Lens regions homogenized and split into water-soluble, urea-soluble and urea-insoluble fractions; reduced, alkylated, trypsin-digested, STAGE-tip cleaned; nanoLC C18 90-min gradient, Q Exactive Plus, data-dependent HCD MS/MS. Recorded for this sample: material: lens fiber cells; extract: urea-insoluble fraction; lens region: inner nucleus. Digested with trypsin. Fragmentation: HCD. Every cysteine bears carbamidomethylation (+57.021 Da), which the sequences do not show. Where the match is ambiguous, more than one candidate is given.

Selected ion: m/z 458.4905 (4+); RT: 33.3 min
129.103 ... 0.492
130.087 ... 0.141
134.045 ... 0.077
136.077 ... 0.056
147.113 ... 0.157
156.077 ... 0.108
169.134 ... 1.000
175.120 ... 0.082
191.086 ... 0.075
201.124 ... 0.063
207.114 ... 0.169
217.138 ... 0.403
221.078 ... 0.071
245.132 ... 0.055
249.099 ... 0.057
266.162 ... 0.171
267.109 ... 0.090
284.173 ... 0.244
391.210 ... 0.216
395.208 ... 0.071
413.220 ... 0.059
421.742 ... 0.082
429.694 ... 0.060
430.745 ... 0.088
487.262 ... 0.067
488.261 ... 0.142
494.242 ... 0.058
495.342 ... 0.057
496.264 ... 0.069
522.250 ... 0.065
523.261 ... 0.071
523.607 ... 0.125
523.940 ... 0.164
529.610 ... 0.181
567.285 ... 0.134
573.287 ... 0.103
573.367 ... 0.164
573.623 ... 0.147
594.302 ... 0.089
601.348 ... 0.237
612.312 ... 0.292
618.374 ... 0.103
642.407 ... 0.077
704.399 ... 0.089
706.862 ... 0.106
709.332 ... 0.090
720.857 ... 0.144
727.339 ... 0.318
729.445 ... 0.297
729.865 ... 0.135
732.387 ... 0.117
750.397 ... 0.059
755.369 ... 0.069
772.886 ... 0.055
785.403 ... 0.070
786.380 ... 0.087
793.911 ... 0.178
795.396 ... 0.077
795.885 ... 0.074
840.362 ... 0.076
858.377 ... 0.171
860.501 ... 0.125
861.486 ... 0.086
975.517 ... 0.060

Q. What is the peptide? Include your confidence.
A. LMSFRPIKMDAQEHK, probability 99%

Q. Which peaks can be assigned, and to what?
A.
129.103 → y1-H2O
130.087 → y1-NH3
147.113 → y1
207.114 → y3²⁺
217.138 → a2
245.132 → b2
266.162 → y2-H2O
284.173 → y2
391.210 → int. SFR
395.208 → y3-H2O
413.220 → y3
429.694 → y7²⁺
488.261 → int. SFRP
495.342 → int. RPIK
522.250 → int. MSFR
523.261 → y4-H2O
529.610 → y13³⁺
573.287 → y14³⁺
573.623 → y14³⁺ iso1
594.302 → y5-H2O
612.312 → y5
709.332 → y6-H2O
727.339 → y6
732.387 → b6
750.397 → y12²⁺
785.403 → y13-NH3²⁺
793.911 → y13²⁺
840.362 → y7-H2O
858.377 → y7

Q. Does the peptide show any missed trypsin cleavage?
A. The enzyme failed to cut after K8, giving a count of 1.

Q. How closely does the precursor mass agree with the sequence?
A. Since the calculated m/z is 458.4893, the error works out to +2.6 ppm.